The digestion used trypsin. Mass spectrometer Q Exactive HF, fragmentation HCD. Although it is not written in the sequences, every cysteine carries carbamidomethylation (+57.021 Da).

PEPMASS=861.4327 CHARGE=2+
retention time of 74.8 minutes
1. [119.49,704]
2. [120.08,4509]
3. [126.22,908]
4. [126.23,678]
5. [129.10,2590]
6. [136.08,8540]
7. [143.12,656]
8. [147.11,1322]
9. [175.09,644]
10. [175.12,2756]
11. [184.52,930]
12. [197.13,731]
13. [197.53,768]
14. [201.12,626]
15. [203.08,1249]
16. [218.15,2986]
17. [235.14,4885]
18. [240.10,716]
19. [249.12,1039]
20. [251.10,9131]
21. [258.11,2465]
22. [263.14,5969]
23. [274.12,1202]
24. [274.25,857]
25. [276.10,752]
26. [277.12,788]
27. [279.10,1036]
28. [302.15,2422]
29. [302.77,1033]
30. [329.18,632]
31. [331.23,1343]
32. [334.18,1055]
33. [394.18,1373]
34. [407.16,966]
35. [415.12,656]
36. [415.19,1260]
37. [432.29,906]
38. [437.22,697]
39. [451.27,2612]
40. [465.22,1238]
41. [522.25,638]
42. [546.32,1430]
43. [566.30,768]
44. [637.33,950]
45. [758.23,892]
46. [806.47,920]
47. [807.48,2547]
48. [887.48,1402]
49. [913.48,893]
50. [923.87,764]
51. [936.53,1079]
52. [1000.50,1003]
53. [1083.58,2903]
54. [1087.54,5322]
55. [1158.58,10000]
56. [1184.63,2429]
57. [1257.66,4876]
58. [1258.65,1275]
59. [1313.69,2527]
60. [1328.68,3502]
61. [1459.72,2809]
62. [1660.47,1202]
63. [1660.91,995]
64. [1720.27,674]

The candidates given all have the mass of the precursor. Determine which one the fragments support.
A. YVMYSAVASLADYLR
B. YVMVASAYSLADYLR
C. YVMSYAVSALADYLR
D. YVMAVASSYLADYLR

D
Looking at matched b and y ions, we get 8 for A, 10 for B, 8 for C and 14 for D.

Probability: 99%
Annotated peaks:
- immonium Y, 136.08
- int MA-28, 175.09
- y1, 175.12
- int MA, 203.08
- a2, 235.14
- int SY, 251.10
- b2, 263.14
- int DY, 279.10
- int VMA, 302.15
- int AVAS, 329.18
- b3, 394.18
- a4, 437.22
- y3, 451.27
- b4, 465.22
- y4, 566.30
- y5, 637.33
- y7, 913.48
- y8, 1000.50
- y9, 1087.54
- y10, 1158.58
- y11, 1257.66
- y12, 1328.68
- y13, 1459.72